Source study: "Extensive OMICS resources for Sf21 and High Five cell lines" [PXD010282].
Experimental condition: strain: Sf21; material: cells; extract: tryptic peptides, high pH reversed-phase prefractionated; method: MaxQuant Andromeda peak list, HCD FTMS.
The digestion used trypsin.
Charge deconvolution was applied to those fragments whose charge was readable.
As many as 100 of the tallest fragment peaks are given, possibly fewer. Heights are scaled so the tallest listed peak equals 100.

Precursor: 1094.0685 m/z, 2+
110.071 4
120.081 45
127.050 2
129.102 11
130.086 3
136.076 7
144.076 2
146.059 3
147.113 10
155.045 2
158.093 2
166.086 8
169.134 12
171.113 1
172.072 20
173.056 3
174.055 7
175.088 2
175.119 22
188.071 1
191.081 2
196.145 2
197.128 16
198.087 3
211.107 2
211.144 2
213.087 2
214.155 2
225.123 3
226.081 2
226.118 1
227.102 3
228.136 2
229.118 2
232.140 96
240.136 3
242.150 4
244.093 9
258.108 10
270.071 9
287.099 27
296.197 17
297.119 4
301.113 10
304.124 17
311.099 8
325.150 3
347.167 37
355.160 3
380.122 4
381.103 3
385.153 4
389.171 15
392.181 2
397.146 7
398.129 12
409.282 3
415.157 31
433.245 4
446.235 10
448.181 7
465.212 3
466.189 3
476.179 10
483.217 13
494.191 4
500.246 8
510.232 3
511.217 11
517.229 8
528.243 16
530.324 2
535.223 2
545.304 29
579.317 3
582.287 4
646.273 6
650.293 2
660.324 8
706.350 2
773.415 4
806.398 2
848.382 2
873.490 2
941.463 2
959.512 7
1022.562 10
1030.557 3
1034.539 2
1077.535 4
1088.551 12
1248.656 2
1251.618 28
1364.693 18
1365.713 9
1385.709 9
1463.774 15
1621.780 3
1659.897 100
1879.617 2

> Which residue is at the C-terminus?
R = arginine.

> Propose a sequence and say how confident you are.
- NGDQLPVVLYESVIDVVN(deam)GR, probability 99%

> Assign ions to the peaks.
imm. Y at 136.076, a2 at 144.076, b2-NH3 at 155.045, y1-NH3 at 158.093, int. PV-CO at 169.134, b2 at 172.072, int. GD at 173.056, y1 at 175.119, int. PV at 197.128, int. LP at 211.144, int. QL-CO at 214.155, int. ID at 229.118, y2 at 232.140, int. QL at 242.150, int. DQ at 244.093, b3-NH3 at 270.071, b3 at 287.099, int. PVV at 296.197, int. GDQ at 301.113, y3 at 347.167, b4-H2O at 397.146, b4-NH3 at 398.129, int. LPVV at 409.282, b4 at 415.157, y4 at 446.235, a5 at 500.246, b5-H2O at 510.232, b5-NH3 at 511.217, b5 at 528.243, y5 at 545.304, y6 at 660.324, b7-H2O at 706.350, y7 at 773.415, b8-NH3 at 806.398, y9 at 959.512, y10 at 1088.551, y11 at 1251.618, y12 at 1364.693, y13 at 1463.774, y15 at 1659.897

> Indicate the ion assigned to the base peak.
The ion observed at m/z 1659.897 is y15. It represents the last 15 residues (PVVLYESVIDVVNGR), charge 1+.